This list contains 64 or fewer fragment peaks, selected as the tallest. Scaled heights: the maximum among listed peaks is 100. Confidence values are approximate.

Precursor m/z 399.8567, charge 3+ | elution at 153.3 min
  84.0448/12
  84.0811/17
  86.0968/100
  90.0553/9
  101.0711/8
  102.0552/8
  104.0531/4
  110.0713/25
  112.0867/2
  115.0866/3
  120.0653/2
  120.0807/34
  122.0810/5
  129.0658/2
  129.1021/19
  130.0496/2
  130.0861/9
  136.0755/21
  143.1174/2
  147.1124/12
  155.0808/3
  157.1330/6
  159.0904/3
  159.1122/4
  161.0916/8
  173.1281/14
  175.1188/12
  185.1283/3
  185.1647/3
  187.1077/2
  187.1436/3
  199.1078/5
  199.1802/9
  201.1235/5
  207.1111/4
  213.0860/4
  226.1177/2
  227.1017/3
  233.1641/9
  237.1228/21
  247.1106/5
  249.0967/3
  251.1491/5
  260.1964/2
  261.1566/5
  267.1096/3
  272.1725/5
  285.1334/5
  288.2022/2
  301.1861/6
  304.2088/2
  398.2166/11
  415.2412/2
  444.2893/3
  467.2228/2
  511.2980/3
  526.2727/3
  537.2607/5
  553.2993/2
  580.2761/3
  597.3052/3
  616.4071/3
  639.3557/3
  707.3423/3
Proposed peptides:
* TYPEHEFFK - 90%
Modified residues: none
Molecular formula: C58H76N12O16
Monoisotopic mass: 1196.5502 Da
Error: -1.6 ppm
Matched intensity: 37%
Bond coverage: 3 of 8
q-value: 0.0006
Precursor neutral mass: 1196.548 Da
Order not shown by the fragments: T1-Y2, P3-E4, H5-F8
Ion assignments: Imm-E-H2O at 84.0448, Imm-K-NH3 at 84.0811, Imm-E at 102.0552, Imm-H at 110.0713, Imm-F at 120.0807, y1-H2O at 129.1021, y1-NH3 at 130.0861, Imm-Y at 136.0755, y1 at 147.1124, a2 at 237.1228, b2-H2O at 247.1106, y7 2+ at 467.2228, y5 at 707.3423

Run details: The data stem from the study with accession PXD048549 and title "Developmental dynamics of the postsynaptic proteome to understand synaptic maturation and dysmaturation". Species listed for the study: Callithrix jacchus and Mus musculus. Recorded for this sample: health: normal; time: adult; extract: postsynaptic density fraction. Cleavage enzyme: trypsin. Acquisition: HCD on Q Exactive HF-X.